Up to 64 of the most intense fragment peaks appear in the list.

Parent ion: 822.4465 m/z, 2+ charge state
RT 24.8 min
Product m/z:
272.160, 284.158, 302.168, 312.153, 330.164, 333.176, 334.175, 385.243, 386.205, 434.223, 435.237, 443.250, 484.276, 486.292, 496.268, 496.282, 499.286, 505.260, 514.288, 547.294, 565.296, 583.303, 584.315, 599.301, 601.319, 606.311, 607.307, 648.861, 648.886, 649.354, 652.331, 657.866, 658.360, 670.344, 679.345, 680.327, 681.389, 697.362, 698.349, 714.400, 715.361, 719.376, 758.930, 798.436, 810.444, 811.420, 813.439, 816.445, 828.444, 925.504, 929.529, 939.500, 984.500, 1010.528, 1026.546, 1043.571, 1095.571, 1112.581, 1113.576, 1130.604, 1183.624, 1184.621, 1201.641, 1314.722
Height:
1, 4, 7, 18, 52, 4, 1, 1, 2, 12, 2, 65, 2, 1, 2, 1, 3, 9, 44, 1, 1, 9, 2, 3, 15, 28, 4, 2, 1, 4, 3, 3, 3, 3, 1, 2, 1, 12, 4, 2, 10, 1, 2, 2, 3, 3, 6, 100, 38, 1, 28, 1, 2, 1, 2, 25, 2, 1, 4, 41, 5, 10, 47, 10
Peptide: [+42.0106]-SSIIASNLPITATDAK
Reliability: confident, 99%
Other possibilities: none found
Chemical formula: C71H122N18O26; Explained intensity: 90%; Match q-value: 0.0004; Observed mass: 1642.878 Da; Residues the ladder does not order: S1-I3, D14-K16
Annotated peaks: y3 (333.18) | y4 (434.22) | y5 (505.26) | y6 (606.31) | y8 (816.45) | y9 (929.53) | y10 (1043.57) | y11 (1130.60) | y12 (1201.64) | y13 (1314.72) | y13++ (657.87) | b3 (330.16) | b4 (443.25) | b5 (514.29) | b6 (601.32) | b7 (715.36) | b8 (828.44) | b9 (925.50) | y8-H2O (798.44) | y10-NH3 (1026.55) | y11-NH3 (1113.58) | y12-H2O (1183.62) | y12-NH3 (1184.62) | y13-H2O++ (648.86) | y13-NH3++ (649.35) | b3-H2O (312.15) | b6-H2O (583.30) | b8-NH3 (811.42) | a3 (302.17) | a5 (486.29) | precursor-H2O++ (813.44) | IAS internal (272.16) | SIIA internal (385.24) | IASN internal (386.21) | PITAT internal (484.28) | PITATD internal (599.30)

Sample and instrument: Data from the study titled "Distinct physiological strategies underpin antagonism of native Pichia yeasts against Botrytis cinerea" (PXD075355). Organisms in this study: Pichia kudriavzevii and Pichia kluyveri. Experimental condition: material: cells from culture; treatment: mono-culture. The proteins were cleaved with trypsin. For these measurements the instrument was timsTOF Pro.